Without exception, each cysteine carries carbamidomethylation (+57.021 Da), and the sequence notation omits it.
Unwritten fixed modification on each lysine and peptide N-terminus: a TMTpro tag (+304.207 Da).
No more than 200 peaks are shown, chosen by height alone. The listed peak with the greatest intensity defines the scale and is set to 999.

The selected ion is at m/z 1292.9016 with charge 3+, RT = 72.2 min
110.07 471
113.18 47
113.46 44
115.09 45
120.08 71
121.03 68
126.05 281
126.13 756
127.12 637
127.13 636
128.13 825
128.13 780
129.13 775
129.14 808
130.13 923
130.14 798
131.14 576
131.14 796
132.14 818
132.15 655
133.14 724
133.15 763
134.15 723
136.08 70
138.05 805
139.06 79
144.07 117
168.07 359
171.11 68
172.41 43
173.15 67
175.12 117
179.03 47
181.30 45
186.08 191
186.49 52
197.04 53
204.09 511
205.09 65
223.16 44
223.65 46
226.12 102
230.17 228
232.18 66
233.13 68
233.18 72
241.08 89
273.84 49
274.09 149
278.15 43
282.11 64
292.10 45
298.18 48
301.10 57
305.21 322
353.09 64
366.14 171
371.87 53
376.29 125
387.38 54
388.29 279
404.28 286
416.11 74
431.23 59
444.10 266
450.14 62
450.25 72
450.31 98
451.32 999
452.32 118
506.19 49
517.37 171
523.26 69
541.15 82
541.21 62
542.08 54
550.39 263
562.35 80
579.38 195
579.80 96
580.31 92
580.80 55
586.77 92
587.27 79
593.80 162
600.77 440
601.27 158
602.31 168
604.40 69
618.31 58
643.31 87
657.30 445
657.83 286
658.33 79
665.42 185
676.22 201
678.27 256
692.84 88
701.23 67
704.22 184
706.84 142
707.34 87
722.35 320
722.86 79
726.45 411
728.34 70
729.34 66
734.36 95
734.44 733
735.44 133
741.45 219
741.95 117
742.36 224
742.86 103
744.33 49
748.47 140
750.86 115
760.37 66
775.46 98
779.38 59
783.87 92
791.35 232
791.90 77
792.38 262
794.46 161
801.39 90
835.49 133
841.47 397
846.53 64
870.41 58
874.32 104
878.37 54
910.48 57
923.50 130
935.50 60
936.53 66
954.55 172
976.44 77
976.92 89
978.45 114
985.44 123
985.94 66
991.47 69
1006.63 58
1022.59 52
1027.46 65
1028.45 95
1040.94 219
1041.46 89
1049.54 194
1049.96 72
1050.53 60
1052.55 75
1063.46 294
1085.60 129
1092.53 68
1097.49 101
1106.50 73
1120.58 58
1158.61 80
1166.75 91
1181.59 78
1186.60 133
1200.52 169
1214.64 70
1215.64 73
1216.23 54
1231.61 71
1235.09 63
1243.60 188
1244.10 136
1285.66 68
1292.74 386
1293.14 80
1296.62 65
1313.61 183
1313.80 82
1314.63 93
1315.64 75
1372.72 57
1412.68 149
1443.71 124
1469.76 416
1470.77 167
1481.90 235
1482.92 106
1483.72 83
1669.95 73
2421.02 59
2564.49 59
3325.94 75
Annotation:
451.32,y1
579.38,y2
726.45,y3
841.47,y4
954.55,y5
1085.60,y6
1214.64,y7
1285.66,y8
1372.72,y9
1469.76,y10
404.28,b1
517.37,b2
604.40,b3
775.46,b5
935.50,b6
1049.54,b7
1186.60,b8
593.80,b8^2+
657.83,b9^2+
1443.71,b10
722.35,b10^2+
750.86,b11^2+
801.39,b12^2+
562.35,y2-17
742.36,b11-17^2+
792.38,b12-18^2+
976.92,b15-98^2+
376.29,a1
1158.61,a8
298.18,int. LPS
110.07,imm. H
120.08,imm. F
305.21,whole tag
126.13,tag reporter
127.12,tag reporter
127.13,tag reporter
128.13,tag reporter
128.13,tag reporter
129.13,tag reporter
129.14,tag reporter
130.13,tag reporter
130.14,tag reporter
131.14,tag reporter
131.14,tag reporter
132.14,tag reporter
132.15,tag reporter
133.14,tag reporter
133.15,tag reporter
134.15,tag reporter
452.32,y1 M+1
658.33,b9^2+ M+1
722.86,b10^2+ M+1
742.86,b11-17^2+ M+1
1050.53,b7 M+1
1215.64,y7 M+1
1470.77,y10 M+1
Proposed sequence: VLSGNCNHQEGTS[Phospho]S[Phospho]DDELPSAEMIDFQK - 55%; alternatively VLSGNCNHQEGT[Phospho]S[Phospho]SDDELPSAEMIDFQK - 20%; alternatively VLSGNCNHQEGT[Phospho]SS[Phospho]DDELPSAEMIDFQK - 20%

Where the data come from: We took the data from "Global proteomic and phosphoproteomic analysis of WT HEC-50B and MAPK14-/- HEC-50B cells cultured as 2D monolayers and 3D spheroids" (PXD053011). Derived from Homo sapiens. Experimental condition: strain: HEC-50B; material: cells; time: 12 days culture; extract: phosphopeptides (Fe-NTA enrichment); mixed conditions: wild type and MAPK14 knockout, 2D monolayer and 3D spheroid; fraction: 3. The protease used was trypsin. Spectra were recorded on Orbitrap Exploris 480 using HCD fragmentation.